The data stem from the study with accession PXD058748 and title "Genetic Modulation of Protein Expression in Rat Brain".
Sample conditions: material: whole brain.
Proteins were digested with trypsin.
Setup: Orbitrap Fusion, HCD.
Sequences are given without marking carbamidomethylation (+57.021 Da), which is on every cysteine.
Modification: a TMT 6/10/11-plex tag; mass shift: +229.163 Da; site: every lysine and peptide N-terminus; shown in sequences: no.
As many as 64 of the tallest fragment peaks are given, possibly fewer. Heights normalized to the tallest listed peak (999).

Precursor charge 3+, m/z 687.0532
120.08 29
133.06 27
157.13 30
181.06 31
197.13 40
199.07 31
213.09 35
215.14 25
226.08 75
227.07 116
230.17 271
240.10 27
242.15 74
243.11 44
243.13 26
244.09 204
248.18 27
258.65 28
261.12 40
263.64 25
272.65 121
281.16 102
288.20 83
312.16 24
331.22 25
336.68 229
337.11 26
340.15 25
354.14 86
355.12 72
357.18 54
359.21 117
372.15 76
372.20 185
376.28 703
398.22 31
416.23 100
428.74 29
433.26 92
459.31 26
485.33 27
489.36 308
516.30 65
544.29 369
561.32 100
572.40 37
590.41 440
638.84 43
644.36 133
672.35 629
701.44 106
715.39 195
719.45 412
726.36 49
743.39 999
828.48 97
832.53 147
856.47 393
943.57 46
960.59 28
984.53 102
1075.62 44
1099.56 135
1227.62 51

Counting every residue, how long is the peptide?
Peptide length = 14 residues.

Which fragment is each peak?
int TL-H2O	197.13
int TL	215.14
intact tag	230.17
int IQ	242.15
int LE	243.13
int QD	244.09
a1	331.22
int IQD	357.18
b1	359.21
int QDQ	372.15
y1	376.28
b2-H2O	398.22
b2	416.23
y2	489.36
a3	516.30
b3	544.29
y3-H2O	572.40
y3	590.41
a4	644.36
b4	672.35
y4-H2O	701.44
a5	715.39
y4	719.45
b5-NH3	726.36
b5	743.39
a6	828.48
y5	832.53
b6	856.47
y6-NH3	943.57
y6	960.59
b7	984.53
y7	1075.62
b8	1099.56
b9	1227.62

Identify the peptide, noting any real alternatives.
EGQQAIQDQLETLK, 99%

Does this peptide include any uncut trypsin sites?
Zero missed sites.

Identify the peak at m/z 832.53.
m/z 832.53 is due to y5, that is, the last 5 residues (LETLK), charge 1+.

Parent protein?
Spectrin repeat containing nuclear envelope protein 1 (Syne1, A0ABK0LEP2), residues 2686 to 2699.

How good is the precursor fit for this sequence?
Error +0.7 ppm vs. calculated m/z 687.0527.